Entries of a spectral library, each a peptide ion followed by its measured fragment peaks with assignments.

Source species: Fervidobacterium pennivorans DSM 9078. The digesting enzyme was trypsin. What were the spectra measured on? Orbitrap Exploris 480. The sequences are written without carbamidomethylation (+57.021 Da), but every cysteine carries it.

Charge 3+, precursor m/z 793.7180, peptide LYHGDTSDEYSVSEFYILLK
120.081 : 32 (imm. F)
129.102 : 64 (y1-H2O)
130.065 : 11
130.086 : 8 (y1-NH3)
136.076 : 100 (imm. Y)
147.113 : 17 (y1)
157.133 : 8
158.092 : 8
159.091 : 59
159.112 : 11
173.128 : 4
175.119 : 33
187.107 : 6
189.087 : 6
201.124 : 7
216.134 : 4
217.082 : 7
217.134 : 14
226.553 : 23
229.118 : 6
233.092 : 4
245.077 : 11
245.128 : 9
249.159 : 4 (a2)
260.197 : 10 (y2)
261.156 : 6
311.138 : 5
346.173 : 9
358.160 : 6
362.202 : 5
364.149 : 7 (int. SEF)
373.281 : 13 (y3)
395.203 : 10
414.214 : 8 (b3)
431.143 : 5
431.220 : 5
486.364 : 6 (y4)
509.708 : 4 (b9++)
527.210 : 5 (int. SEFY)
532.250 : 9
549.278 : 30
566.291 : 9
586.265 : 4 (b5)
596.303 : 5
601.322 : 5
602.325 : 6
603.313 : 7
613.321 : 33
637.333 : 4
640.296 : 7
649.432 : 7 (y5)
670.832 : 34
678.320 : 46
687.301 : 5 (b6)
694.354 : 10
700.387 : 4
702.384 : 6
710.358 : 13
753.383 : 6
774.875 : 22
775.353 : 15
776.318 : 13
781.406 : 5
784.403 : 7
785.373 : 6
791.371 : 5
796.499 : 13 (y6)
808.396 : 20
831.425 : 10
862.407 : 7
879.431 : 17
889.364 : 18 (b8)
899.954 : 5
900.466 : 5
913.439 : 6
914.457 : 4
925.548 : 10 (y7)
956.500 : 5
990.421 : 5 (a9)
992.468 : 7
1012.568 : 39 (y8)
1015.537 : 6
1016.517 : 8
1018.406 : 39 (b9)
1021.482 : 5
1048.493 : 5
1065.512 : 13
1092.525 : 5
1111.644 : 7 (y9)
1181.461 : 7 (b10)
1191.595 : 6
1192.544 : 8
1198.673 : 9 (y10)
1212.589 : 4
1250.497 : 22 (b11-H2O)
1268.508 : 7 (b11)
1269.495 : 5
1309.641 : 5
1548.747 : 5
1661.823 : 6
How sure: 99%